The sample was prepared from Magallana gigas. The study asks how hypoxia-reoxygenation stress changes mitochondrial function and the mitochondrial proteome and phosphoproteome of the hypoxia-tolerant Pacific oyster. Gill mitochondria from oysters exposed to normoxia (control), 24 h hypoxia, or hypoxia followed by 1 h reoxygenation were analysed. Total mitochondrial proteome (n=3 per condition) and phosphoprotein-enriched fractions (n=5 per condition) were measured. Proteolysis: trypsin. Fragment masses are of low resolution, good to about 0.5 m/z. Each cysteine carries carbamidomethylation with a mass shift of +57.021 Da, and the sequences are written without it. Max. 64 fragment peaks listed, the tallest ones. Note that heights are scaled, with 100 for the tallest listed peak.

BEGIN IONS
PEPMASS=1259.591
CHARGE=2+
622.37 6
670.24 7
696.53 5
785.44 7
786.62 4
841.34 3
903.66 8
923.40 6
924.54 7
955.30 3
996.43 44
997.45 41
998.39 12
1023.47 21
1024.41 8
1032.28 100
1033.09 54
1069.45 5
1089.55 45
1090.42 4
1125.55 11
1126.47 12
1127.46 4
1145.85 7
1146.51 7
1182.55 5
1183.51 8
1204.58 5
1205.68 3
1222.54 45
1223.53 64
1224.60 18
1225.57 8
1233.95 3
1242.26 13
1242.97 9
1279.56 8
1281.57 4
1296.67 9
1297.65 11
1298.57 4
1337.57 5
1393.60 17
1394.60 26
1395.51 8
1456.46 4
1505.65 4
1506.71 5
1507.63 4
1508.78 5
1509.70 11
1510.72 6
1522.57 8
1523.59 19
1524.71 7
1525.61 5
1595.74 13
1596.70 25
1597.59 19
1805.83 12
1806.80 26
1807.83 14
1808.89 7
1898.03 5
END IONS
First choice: IDINPCPISDGNPEPNYFAGTAR - secure, 99%
Mods: only the fixed ones
Elemental formula: C109H164N30O37S
Monoisotopic mass: 2517.1594 Da
Bond coverage: 9 of 22
Residues the ladder does not order: I1-N4, P5-C6, P7-I8, D10-G11, P13-E14, P15-N16, F18-R23
Labelled peaks: 622.37: y6; 785.44: y7; 996.43: y9; 1222.54: y11; 1508.78: y14; 1595.74: y15; 1805.83: y17; 903.66: y17 2+; 1032.28: y19 2+; 923.40: b8; 1182.55: b11; 1296.67: b12; 1522.57: b14; 1204.58: y11-H2O; 1279.56: b12-NH3; 1505.65: b14-NH3; 1125.55: y10 or b10; 1393.60: y13 or b13; 786.62: y7 iso1; 1205.68: y11-H2O iso1